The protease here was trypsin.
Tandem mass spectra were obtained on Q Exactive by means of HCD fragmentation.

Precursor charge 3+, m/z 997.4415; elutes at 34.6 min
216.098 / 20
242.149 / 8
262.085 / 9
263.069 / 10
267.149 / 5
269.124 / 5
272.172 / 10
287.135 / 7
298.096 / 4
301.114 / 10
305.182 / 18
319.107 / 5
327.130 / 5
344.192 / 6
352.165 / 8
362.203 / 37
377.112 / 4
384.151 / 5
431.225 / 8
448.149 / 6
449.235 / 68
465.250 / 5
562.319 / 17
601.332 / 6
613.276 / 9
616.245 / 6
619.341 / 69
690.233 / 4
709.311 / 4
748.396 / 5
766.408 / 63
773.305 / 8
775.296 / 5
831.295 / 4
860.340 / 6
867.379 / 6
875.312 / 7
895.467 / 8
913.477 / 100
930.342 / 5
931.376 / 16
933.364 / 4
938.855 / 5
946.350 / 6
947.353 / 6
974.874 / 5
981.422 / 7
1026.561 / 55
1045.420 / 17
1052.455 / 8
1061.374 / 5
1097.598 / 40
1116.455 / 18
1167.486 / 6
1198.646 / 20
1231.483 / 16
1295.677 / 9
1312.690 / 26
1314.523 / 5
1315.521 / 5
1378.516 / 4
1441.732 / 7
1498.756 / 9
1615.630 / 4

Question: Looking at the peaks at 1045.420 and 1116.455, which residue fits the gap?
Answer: Here the gap is 71.035, a match for alanine (A) with its residue mass of 71.037.

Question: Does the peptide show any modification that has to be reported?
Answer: Reportable modification: yes; oxidation on M5, carbamidomethylation on C7 and oxidation on M13.

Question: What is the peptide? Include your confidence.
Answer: GIASM[Oxidation]HC[Carbamidomethyl]SANADM[Oxidation]NGENTAIFFGLSGTGK, 0.99

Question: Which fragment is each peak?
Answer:
int. NT 216.098
b3 242.149
int. M[Oxidation]N 262.085
int. DM[Oxidation] 263.069
int. NTA-H2O 269.124
int. NTA 287.135
int. HC[Carbamidomethyl] 298.096
int. NAD 301.114
y3 305.182
int. C[Carbamidomethyl]SA 319.107
y4-H2O 344.192
int. FFG 352.165
y4 362.203
int. DM[Oxidation]N 377.112
y5-H2O 431.225
int. NADM[Oxidation] 448.149
y5 449.235
int. IFFG 465.250
y6 562.319
y7-H2O 601.332
b6 613.276
b12^2 616.245
y7 619.341
b7-CH4SO 709.311
y8-H2O 748.396
y8 766.408
b7 773.305
b15^2 775.296
b16-NH3^2 831.295
b8 860.340
b9-CH4SO 867.379
y9-H2O 895.467
y9 913.477
b9 931.376
b18-NH3^2 938.855
b18^2 947.353
b10-CH4SO 981.422
y10 1026.561
b10 1045.420
b11-CH4SO 1052.455
y11 1097.598
b11 1116.455
b12-CH4SO 1167.486
y12 1198.646
b12 1231.483
y13 1312.690
b13-CH4SO 1314.523
b13-CH4SO 13C 1315.521
b13 1378.516
y14 1441.732
y15 1498.756

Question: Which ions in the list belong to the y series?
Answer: y3, y4, y5, y6, y7, y8, y9, y10, y11, y12, y13, y14 and y15.

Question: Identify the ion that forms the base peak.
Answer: m/z 913.477 is y9: the last 9 residues (FFGLSGTGK), charge 1+.